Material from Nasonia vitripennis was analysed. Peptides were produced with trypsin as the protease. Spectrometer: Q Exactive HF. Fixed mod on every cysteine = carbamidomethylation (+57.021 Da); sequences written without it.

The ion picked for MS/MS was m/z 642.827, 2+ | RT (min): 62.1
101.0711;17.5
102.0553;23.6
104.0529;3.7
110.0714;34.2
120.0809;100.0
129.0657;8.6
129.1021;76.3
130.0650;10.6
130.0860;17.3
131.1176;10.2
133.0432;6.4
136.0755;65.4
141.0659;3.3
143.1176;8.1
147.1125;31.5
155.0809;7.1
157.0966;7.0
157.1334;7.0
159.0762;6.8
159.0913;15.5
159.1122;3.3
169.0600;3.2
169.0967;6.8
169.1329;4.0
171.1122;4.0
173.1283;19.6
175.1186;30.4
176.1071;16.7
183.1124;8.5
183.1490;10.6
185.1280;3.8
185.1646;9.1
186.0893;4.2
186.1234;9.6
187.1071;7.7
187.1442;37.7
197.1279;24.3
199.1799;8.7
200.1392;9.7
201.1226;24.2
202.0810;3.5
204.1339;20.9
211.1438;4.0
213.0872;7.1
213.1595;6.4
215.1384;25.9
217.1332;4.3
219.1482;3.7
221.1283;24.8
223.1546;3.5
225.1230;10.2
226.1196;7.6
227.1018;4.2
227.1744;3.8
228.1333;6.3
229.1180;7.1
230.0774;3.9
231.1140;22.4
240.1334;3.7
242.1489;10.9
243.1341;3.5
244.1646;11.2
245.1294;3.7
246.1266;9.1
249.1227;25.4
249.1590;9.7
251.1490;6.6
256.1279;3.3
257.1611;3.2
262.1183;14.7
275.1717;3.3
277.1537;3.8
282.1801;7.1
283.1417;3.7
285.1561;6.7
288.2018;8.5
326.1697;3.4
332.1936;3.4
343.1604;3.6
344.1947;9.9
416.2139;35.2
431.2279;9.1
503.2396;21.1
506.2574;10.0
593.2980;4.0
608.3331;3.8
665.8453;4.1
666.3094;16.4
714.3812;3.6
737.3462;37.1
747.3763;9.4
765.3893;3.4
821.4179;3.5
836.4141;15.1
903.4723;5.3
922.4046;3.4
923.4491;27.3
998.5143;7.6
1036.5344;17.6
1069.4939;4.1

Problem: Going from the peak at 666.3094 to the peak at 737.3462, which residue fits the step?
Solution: Spacing 71.0368 -> alanine (A), residue mass 71.0371.

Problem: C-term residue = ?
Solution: Lysine, symbol K.

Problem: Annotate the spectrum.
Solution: 147.1125 (y1); 204.1339 (y2); 416.2139 (y4); 666.3094 (y6); 737.3462 (y7); 836.4141 (y8); 923.4491 (y9); 1036.5344 (y10); 249.1227 (b2); 129.1021 (y1-H2O); 130.0860 (y1-NH3); 186.1234 (y2-H2O); 187.1071 (y2-NH3); 231.1140 (b2-H2O); 344.1947 (b3-H2O); 431.2279 (b4-H2O); 221.1283 (a2); 120.0809 (imm(F)); 136.0755 (imm(Y))

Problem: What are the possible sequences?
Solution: FTLSVAYSPDGK (firm)

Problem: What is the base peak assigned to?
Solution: The ion observed at m/z 120.0809 is imm(F). It represents the immonium ion of phenylalanine.

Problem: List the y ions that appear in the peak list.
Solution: y1, y2, y4, y6, y7, y8, y9 and y10.

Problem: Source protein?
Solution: WD repeat-containing protein 61 (100113839, A0A7M7LMB8), residues 168 to 179.